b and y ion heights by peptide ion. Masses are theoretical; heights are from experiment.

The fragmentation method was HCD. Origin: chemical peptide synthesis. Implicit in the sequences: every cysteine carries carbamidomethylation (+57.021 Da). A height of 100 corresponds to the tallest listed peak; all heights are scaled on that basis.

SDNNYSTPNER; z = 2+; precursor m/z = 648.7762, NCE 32
175.119 8.23 <y1>
203.066 8.95 <b2>
304.162 2.57 <y2>
317.109 5.16 <b3>
418.204 2.81 <y3>
431.152 12.89 <b4>
515.257 63.33 <y4>
594.215 10.88 <b5>
616.305 31.91 <y5>
703.337 100.00 <y6>
866.400 33.81 <y7>
980.443 13.56 <y8>
1094.486 3.12 <y9>

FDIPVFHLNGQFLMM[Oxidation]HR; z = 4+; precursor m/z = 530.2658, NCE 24
175.119 6.23 <y1>
263.103 19.52 <b2>
312.178 0.62 <y2>
352.173 0.71 <y5^2>
376.187 5.51 <b3>
516.252 2.78 <y12^3>
549.275 2.33 <y13^3>
570.795 0.65 <b10^2>
581.625 100.00 <y14^3>
590.254 3.27 <y4>
619.320 24.05 <y15^3>
631.810 1.05 <y10^2>
634.825 1.03 <b11^2>
657.662 6.29 <y16^3>
700.340 3.28 <y11^2>
703.338 2.36 <y5>
773.874 5.23 <y12^2>
823.408 1.86 <y13^2>
850.406 1.04 <y6>
871.935 8.44 <y14^2>

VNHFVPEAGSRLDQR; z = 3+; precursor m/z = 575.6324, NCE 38
175.119 13.64 <y1>
214.119 2.07 <b2>
303.178 100.00 <y2>
344.198 0.41 <y5^2>
347.687 0.26 <b6^2>
351.178 19.02 <b3>
387.714 0.35 <y6^2>
412.208 0.38 <b7^2>
416.225 0.57 <y7^2>
418.204 2.08 <y3>
451.744 15.69 <y8^2>
498.246 5.97 <b4>
516.265 2.30 <y9^2>
564.791 43.46 <y10^2>
597.314 2.43 <b5>
614.326 26.68 <y11^2>
687.860 28.71 <y12^2>
756.389 4.16 <y13^2>
813.411 1.34 <y14^2>
831.443 0.61 <y7>
902.480 0.75 <y8>
1031.523 0.47 <y9>
1128.576 2.88 <y10>
1227.644 0.37 <y11>

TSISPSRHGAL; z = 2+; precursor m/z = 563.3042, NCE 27
132.102 2.50 <y1>
189.087 21.12 <b2>
203.139 1.53 <y2>
260.160 1.56 <y3>
302.171 9.06 <b3>
369.206 21.35 <y7^2>
389.203 19.15 <b4>
397.219 4.03 <y4>
412.722 36.91 <y8^2>
433.728 3.36 <b8^2>
462.238 11.46 <b9^2>
469.264 38.13 <y9^2>
497.757 35.45 <b10^2>
512.780 17.09 <y10^2>
553.320 1.94 <y5>
640.353 3.70 <y6>
729.389 2.86 <b7>
737.405 100.00 <y7>
824.437 88.38 <y8>
866.448 6.51 <b8>
937.521 21.19 <y9>
1024.553 2.57 <y10>

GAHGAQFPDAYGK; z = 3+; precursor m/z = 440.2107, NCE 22
129.066 0.74 <b2>
147.113 3.02 <y1>
204.134 2.97 <y2>
219.621 0.62 <y4^2>
261.625 5.68 <b6^2>
266.125 2.37 <b3>
323.146 1.01 <b4>
325.661 100.00 <y6^2>
335.159 16.08 <b7^2>
367.198 4.36 <y3>
383.685 2.82 <b8^2>
394.183 3.86 <b5>
399.195 9.52 <y7^2>
438.235 13.89 <y4>
476.717 0.54 <b10^2>
522.242 45.70 <b6>
553.262 18.30 <y5>
650.314 91.89 <y6>
669.310 27.08 <b7>
797.383 4.39 <y7>

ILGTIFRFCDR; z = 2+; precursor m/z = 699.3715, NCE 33
175.119 100.00 <y1>
227.175 23.07 <b2>
284.197 7.14 <b3>
290.146 4.62 <y2>
385.245 10.18 <b4>
450.177 3.94 <y3>
450.711 4.46 <y6^2>
498.329 1.32 <b5>
557.777 2.64 <y8^2>
586.287 11.72 <y9^2>
597.245 13.06 <y4>
642.830 12.61 <y10^2>
801.498 4.99 <b7>
900.414 1.54 <y6>
1223.624 53.86 <b10>

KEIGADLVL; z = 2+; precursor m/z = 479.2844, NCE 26
132.102 37.74 <y1>
231.170 10.88 <y2>
258.145 0.86 <b2>
307.661 1.05 <b6^2>
344.254 0.18 <y3>
364.203 3.52 <b7^2>
371.229 2.57 <b3>
413.737 1.46 <b8^2>
428.250 0.78 <b4>
499.287 4.34 <b5>
614.314 27.44 <b6>
727.398 100.00 <b7>
826.467 53.32 <b8>

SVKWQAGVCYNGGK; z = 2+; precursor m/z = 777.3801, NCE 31
147.113 13.10 <y1>
187.108 6.92 <b2>
204.134 8.63 <y2>
261.156 25.78 <y3>
315.203 12.17 <b3>
375.199 24.96 <y4>
501.282 48.73 <b4>
538.262 23.88 <y5>
620.282 6.59 <y11^2>
629.341 16.37 <b5>
684.330 99.12 <y12^2>
698.293 49.66 <y6>
700.378 15.43 <b6>
733.864 4.39 <y13^2>
797.361 13.46 <y7>
854.383 71.19 <y8>
856.468 5.62 <b8>
925.420 97.17 <y9>
1053.478 91.99 <y10>
1239.557 100.00 <y11>
1293.604 3.68 <b11>
1367.652 11.88 <y12>

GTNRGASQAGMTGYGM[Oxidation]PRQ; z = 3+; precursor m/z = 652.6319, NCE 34
147.076 22.13 <y1>
159.076 8.33 <b2>
303.178 2.22 <y2>
322.659 2.63 <b7^2>
384.179 7.09 <y6^2>
386.688 7.56 <b8^2>
400.230 63.48 <y3>
412.690 2.30 <y7^2>
422.207 6.75 <b9^2>
429.220 9.05 <b4>
450.718 12.26 <b10^2>
463.213 7.35 <y8^2>
486.242 5.47 <b5>
516.238 2.57 <b11^2>
547.266 11.89 <y4>
557.279 22.08 <b6>
566.762 7.18 <b12^2>
595.273 3.02 <b13^2>
604.287 79.30 <y5>
644.311 18.87 <b7>
767.350 32.23 <y6>
772.370 39.94 <b8>
824.372 76.86 <y7>
843.407 28.71 <b9>
900.428 100.00 <b10>
925.420 43.31 <y8>
1031.469 26.32 <b11>
1056.460 6.85 <y9>
1113.482 9.56 <y10>
1132.516 5.06 <b12>
1189.538 11.96 <b13>

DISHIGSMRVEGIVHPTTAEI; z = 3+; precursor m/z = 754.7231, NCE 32
132.102 10.84 <y1>
229.118 100.00 <b2>
312.161 10.61 <b6^2>
316.150 18.65 <b3>
453.209 16.47 <b4>
534.277 3.43 <y5>
566.294 4.31 <b5>
613.303 3.83 <b11^2>
623.315 6.99 <b6>
631.330 15.54 <y6>
633.340 8.97 <y12^2>
641.814 6.30 <b12^2>
698.356 22.68 <b13^2>
710.347 3.80 <b7>
747.890 13.26 <b14^2>
816.420 10.16 <b15^2>
848.938 7.04 <y16^2>
905.480 8.35 <y17^2>
1017.525 4.43 <y19^2>

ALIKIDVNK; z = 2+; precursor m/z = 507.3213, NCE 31
147.113 29.81 <y1>
185.128 62.21 <b2>
261.156 26.73 <y2>
298.213 15.01 <b3>
358.719 19.84 <y6^2>
360.224 31.69 <y3>
415.261 47.63 <y7^2>
426.307 6.39 <b4>
471.803 17.00 <y8^2>
475.251 26.29 <y4>
539.392 14.17 <b5>
588.335 88.43 <y5>
654.419 30.35 <b6>
716.430 100.00 <y6>
753.487 16.48 <b7>
829.514 67.29 <y7>
867.530 6.82 <b8>
942.598 2.84 <y8>

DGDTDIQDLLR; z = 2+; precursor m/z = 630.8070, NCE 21
173.056 10.44 <b2>
175.119 23.43 <y1>
288.083 43.65 <b3>
288.203 22.57 <y2>
379.232 2.02 <y6^2>
389.130 40.75 <b4>
401.287 10.97 <y3>
487.269 15.89 <y8^2>
504.157 40.41 <b5>
516.314 39.48 <y4>
544.783 11.97 <y9^2>
573.293 2.05 <y10^2>
617.241 35.25 <b6>
644.373 100.00 <y5>
745.300 10.69 <b7>
757.457 51.32 <y6>
860.327 4.77 <b8>
872.484 61.33 <y7>
973.531 40.36 <y8>
1086.495 7.98 <b10>
1088.558 6.20 <y9>

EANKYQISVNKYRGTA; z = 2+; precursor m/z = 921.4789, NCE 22
404.225 18.98 <y4>
443.225 19.65 <b4>
567.289 23.34 <y5>
606.288 34.42 <b5>
734.347 24.62 <b6>
764.418 22.14 <y13^2>
797.920 34.18 <b13^2>
809.426 38.38 <y7>
821.439 32.45 <y14^2>
847.431 32.59 <b7>
856.958 43.95 <y15^2>
876.955 62.35 <b15^2>
908.495 15.64 <y8>
995.527 100.00 <y9>
1108.611 42.04 <y10>
1236.670 48.51 <y11>
1399.733 61.43 <y12>

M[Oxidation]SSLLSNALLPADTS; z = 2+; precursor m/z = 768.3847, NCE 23
207.098 3.26 <y2>
235.075 1.47 <b2>
322.124 1.27 <y3>
393.162 0.62 <y4>
435.191 1.68 <b4>
490.214 100.00 <y5>
548.275 4.25 <b5>
603.298 16.80 <y6>
635.307 0.92 <b6>
716.383 2.45 <y7>
749.350 0.96 <b7>
787.420 0.84 <y8>
820.387 4.94 <b8>
901.463 0.77 <y9>
933.471 12.79 <b9>
988.495 1.63 <y10>
1046.555 32.84 <b10>
1101.579 0.69 <y11>
1143.608 0.42 <b11>
1214.645 1.35 <b12>
1329.672 1.15 <b13>